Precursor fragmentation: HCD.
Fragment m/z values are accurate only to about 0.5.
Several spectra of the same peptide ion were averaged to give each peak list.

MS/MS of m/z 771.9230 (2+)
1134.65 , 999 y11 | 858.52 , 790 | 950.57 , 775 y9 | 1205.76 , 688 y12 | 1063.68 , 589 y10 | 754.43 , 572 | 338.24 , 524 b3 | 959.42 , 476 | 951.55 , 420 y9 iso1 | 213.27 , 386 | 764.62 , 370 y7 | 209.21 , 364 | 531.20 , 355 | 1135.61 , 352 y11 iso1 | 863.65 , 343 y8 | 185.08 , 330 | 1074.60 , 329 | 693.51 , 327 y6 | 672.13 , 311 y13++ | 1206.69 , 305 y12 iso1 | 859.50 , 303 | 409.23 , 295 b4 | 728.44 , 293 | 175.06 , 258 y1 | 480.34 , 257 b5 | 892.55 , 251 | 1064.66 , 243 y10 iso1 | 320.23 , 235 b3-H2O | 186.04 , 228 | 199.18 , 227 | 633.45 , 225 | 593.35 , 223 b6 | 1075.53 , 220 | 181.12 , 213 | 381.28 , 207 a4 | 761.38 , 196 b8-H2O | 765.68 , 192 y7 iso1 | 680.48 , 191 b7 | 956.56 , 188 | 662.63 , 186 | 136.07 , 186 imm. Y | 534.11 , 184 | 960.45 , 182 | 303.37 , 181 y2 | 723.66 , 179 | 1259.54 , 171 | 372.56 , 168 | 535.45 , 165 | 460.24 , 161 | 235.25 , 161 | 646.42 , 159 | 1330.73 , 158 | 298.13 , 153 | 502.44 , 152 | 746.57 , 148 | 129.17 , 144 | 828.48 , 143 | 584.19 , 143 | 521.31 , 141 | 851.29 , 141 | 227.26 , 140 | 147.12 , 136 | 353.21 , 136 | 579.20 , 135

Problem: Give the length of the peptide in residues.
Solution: The peptide has 15 residues.

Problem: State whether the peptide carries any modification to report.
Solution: No modification to report.

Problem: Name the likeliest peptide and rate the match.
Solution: VTHAALSVAGYGLQR (prob. 0.99)

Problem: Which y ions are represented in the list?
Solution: y1, y2, y6, y7, y8, y9, y10, y11, y12 and y13.